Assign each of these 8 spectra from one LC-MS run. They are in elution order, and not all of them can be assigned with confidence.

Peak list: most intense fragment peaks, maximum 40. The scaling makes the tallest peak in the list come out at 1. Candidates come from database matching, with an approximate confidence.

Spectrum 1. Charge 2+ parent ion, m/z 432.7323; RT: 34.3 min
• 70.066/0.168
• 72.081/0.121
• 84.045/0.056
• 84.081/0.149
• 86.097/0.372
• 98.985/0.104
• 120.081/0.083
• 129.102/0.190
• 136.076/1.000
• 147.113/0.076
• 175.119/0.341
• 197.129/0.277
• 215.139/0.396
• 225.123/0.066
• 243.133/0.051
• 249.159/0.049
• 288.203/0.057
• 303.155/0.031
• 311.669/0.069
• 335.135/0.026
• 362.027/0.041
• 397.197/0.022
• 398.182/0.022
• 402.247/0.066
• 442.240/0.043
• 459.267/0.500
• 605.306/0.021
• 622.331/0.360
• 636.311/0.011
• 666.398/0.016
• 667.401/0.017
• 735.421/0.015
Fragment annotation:
y1 175.119
y2 288.203
y3 402.247
y4 459.267
y5 622.331
y5^2 311.669
y6 735.421
b2 243.133
y4-17 442.240
y5-17 605.306
y5-17^2 303.155
b2-18 225.123
a2 215.139
YGN internal 335.135
immonium E-18 84.045
immonium L/I 86.097
immonium Y 136.076
Proposed peptide: ELYGNIR - firm, 99%
Error: -0.1 ppm | Matched intensity: 72% | Neutral mass: 863.450 Da

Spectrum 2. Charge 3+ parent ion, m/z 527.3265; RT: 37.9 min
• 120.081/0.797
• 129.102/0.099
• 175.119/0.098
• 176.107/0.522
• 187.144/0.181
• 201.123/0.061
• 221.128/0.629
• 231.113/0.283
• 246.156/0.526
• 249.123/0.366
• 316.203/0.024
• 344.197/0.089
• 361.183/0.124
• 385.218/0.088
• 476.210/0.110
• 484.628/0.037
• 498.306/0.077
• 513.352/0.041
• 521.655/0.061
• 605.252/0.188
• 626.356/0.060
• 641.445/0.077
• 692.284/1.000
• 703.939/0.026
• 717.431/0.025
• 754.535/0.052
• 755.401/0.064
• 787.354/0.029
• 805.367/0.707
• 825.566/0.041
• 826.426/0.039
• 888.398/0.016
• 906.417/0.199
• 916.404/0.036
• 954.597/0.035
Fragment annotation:
y4 513.352
y5 641.445
y6 754.535
y7 825.566
y8 954.597
b3 385.218
b4 498.306
b5 626.356
b6 755.401
b7 826.426
b12^2 717.431
y1-18 129.102
p-17^3 521.655
Proposed peptide: RLDIQEALKRPIK - good, 90%
Error: +0.4 ppm | Matched intensity: 11% | Neutral mass: 1578.958 Da

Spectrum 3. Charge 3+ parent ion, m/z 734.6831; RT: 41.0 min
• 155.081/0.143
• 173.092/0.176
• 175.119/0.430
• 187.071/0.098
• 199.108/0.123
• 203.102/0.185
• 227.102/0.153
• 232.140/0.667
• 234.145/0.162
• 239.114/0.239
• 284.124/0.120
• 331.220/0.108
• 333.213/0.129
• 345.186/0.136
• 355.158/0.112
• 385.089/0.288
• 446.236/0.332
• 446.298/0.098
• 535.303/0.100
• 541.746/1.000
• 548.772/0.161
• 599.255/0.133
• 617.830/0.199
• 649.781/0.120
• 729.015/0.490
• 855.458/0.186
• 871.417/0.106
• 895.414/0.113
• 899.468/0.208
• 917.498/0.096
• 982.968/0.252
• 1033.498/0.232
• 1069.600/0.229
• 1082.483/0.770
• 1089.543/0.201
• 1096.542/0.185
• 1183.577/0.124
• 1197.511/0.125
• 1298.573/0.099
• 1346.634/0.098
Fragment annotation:
y1 175.119
y9 1096.542
y9^2 548.772
y10 1183.577
y11 1346.634
a2 203.102
Proposed peptide: TEPEQGTLYSPEQTSLHER - tentative, 60%
Neutral mass: 2201.027 Da

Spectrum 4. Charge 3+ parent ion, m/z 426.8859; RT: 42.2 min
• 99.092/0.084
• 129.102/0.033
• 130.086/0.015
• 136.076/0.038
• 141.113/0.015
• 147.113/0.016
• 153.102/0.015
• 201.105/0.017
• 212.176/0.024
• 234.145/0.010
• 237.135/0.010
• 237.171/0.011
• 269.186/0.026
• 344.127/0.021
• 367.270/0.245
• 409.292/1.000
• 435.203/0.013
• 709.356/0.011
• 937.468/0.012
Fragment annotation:
y1 147.113
y6 709.356
y8 937.468
y1-18 129.102
y1-17 130.086
Proposed peptide: IPMDISSMEKK - good, 90%
Error: -0.1 ppm | Matched intensity: 5% | Neutral mass: 1277.636 Da

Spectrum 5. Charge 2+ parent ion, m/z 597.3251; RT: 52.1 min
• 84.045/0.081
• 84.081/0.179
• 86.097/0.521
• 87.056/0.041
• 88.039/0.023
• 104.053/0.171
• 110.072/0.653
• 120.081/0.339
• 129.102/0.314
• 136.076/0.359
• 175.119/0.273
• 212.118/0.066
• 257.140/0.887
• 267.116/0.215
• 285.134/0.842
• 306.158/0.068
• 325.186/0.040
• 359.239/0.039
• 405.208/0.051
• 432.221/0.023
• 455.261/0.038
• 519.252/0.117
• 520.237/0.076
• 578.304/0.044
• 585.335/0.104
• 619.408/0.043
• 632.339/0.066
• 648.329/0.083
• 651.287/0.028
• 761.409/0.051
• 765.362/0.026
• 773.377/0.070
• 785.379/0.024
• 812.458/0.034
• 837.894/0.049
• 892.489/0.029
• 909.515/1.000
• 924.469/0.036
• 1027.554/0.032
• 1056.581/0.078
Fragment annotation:
y1 175.119
y3 359.239
y5 585.335
y7 812.458
y8 909.515
y8^2 455.261
y9 1056.581
b2 285.134
y8-17 892.489
a2 257.140
PNL internal 325.186
immonium E-18 84.045
immonium L/I 86.097
immonium N 87.056
immonium H 110.072
immonium F 120.081
Proposed peptide: HFPNLPELAR - firm, 99%
Error: +0.3 ppm | Matched intensity: 69% | Neutral mass: 1192.636 Da

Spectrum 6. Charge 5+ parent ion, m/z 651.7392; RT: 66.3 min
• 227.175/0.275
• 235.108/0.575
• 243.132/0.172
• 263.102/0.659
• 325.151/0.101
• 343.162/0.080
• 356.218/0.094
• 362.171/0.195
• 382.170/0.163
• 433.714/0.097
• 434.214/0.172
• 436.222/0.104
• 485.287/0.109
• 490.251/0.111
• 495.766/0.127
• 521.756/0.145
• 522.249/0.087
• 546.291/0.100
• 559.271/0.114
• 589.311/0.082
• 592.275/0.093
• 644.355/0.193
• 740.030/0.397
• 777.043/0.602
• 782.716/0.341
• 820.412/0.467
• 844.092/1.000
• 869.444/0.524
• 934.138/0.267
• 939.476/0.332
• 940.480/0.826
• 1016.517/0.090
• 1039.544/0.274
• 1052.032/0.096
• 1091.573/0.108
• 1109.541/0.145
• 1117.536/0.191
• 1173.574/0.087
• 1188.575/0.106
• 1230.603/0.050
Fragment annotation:
y3 434.214
y17^3 589.311
y19^2 1016.517
y20^2 1052.032
y21^2 1109.541
y21^3 740.030
y22^2 1173.574
y22^3 782.716
y23^3 820.412
y24^3 844.092
y27^3 934.138
b2 227.175
b3 356.218
LE internal 243.132
EVN-18 internal 325.151
EVN internal 343.162
Proposed peptide: LLEVNGVALQDAEHHEAVEALRGAGAAVQMR - good, 90%
Error: -0.9 ppm | Matched intensity: 40% | Neutral mass: 3253.660 Da

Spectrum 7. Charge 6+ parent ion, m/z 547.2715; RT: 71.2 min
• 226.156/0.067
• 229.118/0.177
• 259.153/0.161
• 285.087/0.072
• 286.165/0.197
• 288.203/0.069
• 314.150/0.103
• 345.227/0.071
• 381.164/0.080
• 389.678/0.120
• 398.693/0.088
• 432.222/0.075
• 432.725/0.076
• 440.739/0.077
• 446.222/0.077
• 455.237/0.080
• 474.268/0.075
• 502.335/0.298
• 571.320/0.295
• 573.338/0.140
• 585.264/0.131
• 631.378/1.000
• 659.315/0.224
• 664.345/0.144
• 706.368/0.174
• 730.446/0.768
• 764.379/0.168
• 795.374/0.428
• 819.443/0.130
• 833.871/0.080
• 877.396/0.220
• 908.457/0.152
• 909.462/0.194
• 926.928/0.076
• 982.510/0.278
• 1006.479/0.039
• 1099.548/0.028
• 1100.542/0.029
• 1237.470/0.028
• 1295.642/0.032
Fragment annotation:
y3^2 259.153
y9^2 659.315
y12^2 833.871
y13^2 877.396
y13^3 585.264
y14^2 926.928
b7 819.443
b8 982.510
b11-18 1295.642
Proposed peptide: VIQNHLNYPFSIVSYADHFYHTDWRR - good, 90%
Error: +0.2 ppm | Matched intensity: 20% | Neutral mass: 3277.585 Da
Probable second peptide in the scan: TNHTLNNLVETLLR, 3+, precursor 546.64. Ions: y2 288.203, y4 502.335, y5 631.378, y6 730.446, b7 795.374, b8 908.457

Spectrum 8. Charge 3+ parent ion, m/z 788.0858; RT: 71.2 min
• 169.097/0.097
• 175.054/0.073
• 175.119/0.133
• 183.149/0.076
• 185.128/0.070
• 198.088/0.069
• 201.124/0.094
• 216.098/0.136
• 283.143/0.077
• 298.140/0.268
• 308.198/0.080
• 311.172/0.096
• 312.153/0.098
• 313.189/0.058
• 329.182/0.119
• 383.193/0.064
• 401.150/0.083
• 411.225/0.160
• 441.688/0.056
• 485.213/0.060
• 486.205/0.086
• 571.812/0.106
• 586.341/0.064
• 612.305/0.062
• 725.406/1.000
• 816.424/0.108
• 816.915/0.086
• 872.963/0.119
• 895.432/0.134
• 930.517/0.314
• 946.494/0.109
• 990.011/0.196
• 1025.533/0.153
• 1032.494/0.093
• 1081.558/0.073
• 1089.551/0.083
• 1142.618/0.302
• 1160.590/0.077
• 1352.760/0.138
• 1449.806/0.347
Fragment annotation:
y10 1142.618
y10^2 571.812
y12 1352.760
y13 1449.806
y13^2 725.406
y17^2 930.517
b2 216.098
b3 329.182
b2-18 198.088
b3-18 311.172
b3-17 312.153
b4-17 383.193
b5-18 485.213
b5-17 486.205
b9-18 895.432
PA internal 169.097
AC internal 175.054
LA internal 185.128
SL internal 201.124
PAE internal 298.140
LPP internal 308.198
CPAE internal 401.150
PAEL internal 411.225
Proposed peptide: QSLACPAELPPLPSGLERDQIK - good, 90%
Error: -0.3 ppm | Matched intensity: 71% | Neutral mass: 2361.236 Da

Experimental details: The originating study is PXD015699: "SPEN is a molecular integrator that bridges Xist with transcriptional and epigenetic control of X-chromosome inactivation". The sample analysed here came from Mus musculus. Sample details: material: nuclear extract; extract: GFP-trap immunoprecipitate. Enzyme used for proteolysis: trypsin. Instrument used: Q Exactive HF-X. Fragmentation used: HCD.